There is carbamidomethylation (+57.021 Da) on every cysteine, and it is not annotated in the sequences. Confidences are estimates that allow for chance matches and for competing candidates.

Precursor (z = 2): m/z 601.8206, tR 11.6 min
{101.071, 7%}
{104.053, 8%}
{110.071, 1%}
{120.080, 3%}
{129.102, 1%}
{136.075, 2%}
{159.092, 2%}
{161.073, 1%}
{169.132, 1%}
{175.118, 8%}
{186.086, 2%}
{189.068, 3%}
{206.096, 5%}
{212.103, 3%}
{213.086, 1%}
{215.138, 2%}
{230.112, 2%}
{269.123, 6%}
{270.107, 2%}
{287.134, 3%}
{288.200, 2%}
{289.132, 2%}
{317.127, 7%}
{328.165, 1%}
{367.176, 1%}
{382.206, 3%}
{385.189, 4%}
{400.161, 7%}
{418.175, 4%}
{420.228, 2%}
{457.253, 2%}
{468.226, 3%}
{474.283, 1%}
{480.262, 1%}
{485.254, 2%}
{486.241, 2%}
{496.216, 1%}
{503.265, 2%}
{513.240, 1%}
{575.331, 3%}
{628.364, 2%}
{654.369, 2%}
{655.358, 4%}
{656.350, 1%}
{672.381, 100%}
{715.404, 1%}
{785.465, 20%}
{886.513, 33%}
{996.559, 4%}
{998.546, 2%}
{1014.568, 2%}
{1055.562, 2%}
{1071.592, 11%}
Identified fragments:
101.071: immonium Q
104.053: immonium M
159.092: immonium W
161.073: a(2)
175.118: y(1)
186.086: GQ internal
189.068: b(2)
212.103: QT-H2O internal
215.138: TL internal
230.112: QT internal
269.123: GQT-H2O internal
287.134: GQT internal
288.200: y(2)
289.132: a(3)
317.127: b(3)
367.176: PTW-H2O internal
385.189: PTW internal
400.161: b(4)-H2O
418.175: b(4)
457.253: y(3)-NH3
474.283: y(3)
575.331: y(4)
654.369: y(5)-H2O
655.358: y(5)-NH3
672.381: y(5)
785.465: y(6)
886.513: y(7)
996.559: y(8)-H2O
1014.568: y(8)
1071.592: y(9)
Peptide call: MGQTLPTWLR
Estimated confidence: secure
Alternatives: none in contention
Modifications: none
Matched intensity: 86%
Bond coverage: 9 of 9

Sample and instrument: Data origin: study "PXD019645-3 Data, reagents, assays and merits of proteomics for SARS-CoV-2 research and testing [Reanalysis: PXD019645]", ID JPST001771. Recorded for this sample: material: cells. Peptides were generated by digestion with trypsin. For these measurements the instrument was Orbitrap Fusion Lumos.